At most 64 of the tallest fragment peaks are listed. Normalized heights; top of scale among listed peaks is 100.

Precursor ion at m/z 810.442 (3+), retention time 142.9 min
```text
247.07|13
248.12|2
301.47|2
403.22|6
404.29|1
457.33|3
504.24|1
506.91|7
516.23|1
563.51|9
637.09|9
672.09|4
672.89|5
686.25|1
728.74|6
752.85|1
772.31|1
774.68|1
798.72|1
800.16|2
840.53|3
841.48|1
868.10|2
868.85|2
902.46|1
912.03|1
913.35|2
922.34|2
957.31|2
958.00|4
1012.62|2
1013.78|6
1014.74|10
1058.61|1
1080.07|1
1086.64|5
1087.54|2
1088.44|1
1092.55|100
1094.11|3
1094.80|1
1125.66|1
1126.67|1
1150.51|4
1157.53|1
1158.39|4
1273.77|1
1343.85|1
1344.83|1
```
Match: (tmt)-AGQDQALVIFAPSSEVALRPM
Certainty: 0.99
Close rivals: none
Modifications: a TMT 6/10/11-plex tag on the N-terminus
Molecular formula: C105[13C]4H178N27[15N]O32S
Theoretical neutral mass: 2428.2987 Da
Share of listed intensity explained: 67%
Bond coverage: 9 of 20
Source protein: Narbonolide/10-deoxymethynolide synthase PikA1 (PAPYR_8948, A0ABQ8U9J5)
Location: 14911-14931
Observed mass: 2428.304 Da
Termini: one end was not made by the enzyme
Stretches of unproven order: A1-L7, P12-V16, P20-M21
Peaks accounted for:
y2 247.07
y3 403.22
y3 isotope 404.29
b7^2 457.33
b8^2 506.91
b9^2 563.51
b10^2 637.09
b16^2 922.34
b17^2 958.00
b8 1012.62
y10 1086.64
y10 isotope 1087.54
b19^2 1092.55

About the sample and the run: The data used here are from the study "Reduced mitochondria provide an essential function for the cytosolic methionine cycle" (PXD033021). In terms of species, the sample is from Paratrimastix pyriformis. Sample conditions: material: cells; tmt channels: differential centrifugation subcellular fractions (LOPIT). Protein digestion was performed with trypsin. The fragmentation method was CID, and the measurements were made on Orbitrap Fusion. Low-resolution MS/MS; allow 0.5 m/z on fragment masses.